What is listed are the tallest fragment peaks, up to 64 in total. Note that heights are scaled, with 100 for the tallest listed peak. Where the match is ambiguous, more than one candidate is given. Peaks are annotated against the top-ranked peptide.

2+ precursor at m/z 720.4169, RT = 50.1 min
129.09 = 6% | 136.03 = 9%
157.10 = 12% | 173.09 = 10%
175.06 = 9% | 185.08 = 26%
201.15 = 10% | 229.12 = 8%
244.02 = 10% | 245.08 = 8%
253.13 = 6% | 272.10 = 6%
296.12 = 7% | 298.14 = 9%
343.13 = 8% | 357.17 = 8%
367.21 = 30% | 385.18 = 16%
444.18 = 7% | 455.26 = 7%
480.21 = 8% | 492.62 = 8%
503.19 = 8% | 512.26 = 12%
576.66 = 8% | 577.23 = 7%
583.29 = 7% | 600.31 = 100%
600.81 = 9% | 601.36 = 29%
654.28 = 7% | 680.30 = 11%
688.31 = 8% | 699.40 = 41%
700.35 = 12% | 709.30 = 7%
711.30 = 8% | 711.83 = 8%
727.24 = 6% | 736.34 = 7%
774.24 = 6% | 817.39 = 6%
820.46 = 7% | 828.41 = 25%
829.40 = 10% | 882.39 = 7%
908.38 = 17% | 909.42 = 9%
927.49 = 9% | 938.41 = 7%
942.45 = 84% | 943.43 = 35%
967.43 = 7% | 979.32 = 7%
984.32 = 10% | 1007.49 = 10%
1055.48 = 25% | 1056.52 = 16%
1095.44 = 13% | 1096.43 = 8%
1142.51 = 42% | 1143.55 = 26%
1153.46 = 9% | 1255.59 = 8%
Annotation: 175.06 y1+ +R, 503.19 y5+, 600.31 y6+ +P, 699.40 y7+ +V, 828.41 y8+ +E, 942.45 y9+ +N, 1055.48 y10+ +I, 1142.51 y11+ +S, 1255.59 y12+ +I, 185.08 b2+ +IA, 298.14 b3+ +I, 385.18 b4+ +S, 229.12 y2-NH3+, 583.29 y6-NH3+, 367.21 b4-H2O+, 480.21 b5-H2O+, 1007.49 b10-NH3+, 357.17 a4+, 157.10 a2+ or y1-H2O+, 711.30 p-H2O++, 700.35 y7+ M+1, 829.40 y8+ M+1, 943.43 y9+ M+1, 1056.52 y10+ M+1, 1143.55 y11+ M+1
Call: IAISINEVPSGLAR, very strong
Mass error: +3.4 ppm; Matched intensity: 63%; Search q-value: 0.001; Stretches of unproven order: I1-A2, S10-A13

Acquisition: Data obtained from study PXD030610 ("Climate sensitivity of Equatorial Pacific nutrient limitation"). Sample conditions: organism: marine plankton community; material: filtered near-surface seawater particles. Cleaved with trypsin. What were the spectra measured on? Orbitrap Fusion. The fragment scans are low resolution (about ±0.5 m/z).